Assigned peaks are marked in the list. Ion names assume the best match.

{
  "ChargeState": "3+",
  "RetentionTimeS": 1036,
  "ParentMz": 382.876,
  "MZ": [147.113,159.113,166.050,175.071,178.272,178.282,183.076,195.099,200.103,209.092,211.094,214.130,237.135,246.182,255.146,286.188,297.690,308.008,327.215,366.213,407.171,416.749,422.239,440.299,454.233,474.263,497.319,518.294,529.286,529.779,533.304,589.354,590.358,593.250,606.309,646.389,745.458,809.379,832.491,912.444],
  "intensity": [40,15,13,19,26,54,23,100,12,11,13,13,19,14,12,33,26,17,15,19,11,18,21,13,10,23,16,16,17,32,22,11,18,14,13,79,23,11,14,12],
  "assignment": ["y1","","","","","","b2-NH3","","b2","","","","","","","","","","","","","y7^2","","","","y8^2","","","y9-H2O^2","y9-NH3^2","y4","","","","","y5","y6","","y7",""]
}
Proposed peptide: AQDSVLRTEK
ID confidence: 99%
Not ruled out: none close
PTMs: none
Molecular formula: C47H83N15O18
Intensity explained: 34%
Bonds covered: 6 of 9
Taxon: Homo sapiens
Observed mass: 1145.606 Da
Order taken from the database: A1-Q2, R7-E9

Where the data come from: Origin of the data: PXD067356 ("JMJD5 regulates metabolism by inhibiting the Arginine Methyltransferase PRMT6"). Species in the dataset: Homo sapiens and Mus musculus. Experimental condition: genotype: JMJD5 wild type. The protein sample was treated with trypsin for digestion. Note that the data were acquired on Orbitrap Fusion Lumos with HCD fragmentation.